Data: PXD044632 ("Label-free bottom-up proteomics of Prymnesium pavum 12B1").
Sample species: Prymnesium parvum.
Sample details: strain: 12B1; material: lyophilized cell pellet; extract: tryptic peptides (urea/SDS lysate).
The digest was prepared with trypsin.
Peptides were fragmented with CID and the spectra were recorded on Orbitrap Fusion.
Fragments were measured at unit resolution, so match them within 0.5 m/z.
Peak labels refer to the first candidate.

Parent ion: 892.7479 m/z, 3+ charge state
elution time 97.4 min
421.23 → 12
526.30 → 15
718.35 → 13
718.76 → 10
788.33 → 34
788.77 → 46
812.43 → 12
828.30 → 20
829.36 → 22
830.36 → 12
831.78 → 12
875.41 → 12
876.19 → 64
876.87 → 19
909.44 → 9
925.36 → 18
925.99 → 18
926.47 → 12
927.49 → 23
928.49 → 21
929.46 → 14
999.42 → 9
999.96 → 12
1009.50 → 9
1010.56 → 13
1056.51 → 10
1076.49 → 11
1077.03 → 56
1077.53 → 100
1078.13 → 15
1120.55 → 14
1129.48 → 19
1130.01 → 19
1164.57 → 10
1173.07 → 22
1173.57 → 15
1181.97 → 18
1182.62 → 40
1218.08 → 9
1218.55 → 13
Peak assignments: 1009.50 is y8, 875.41 is y14(2+), 925.36 is y15(2+), 421.23 is b4, 828.30 is b7, 927.49 is b8, 909.44 is b8-H2O
Proposed peptides:
- GYISPYFVQNQELQTC(+57.02)EFNNPK (confidence 0.60)
- something else (confidence 0.40)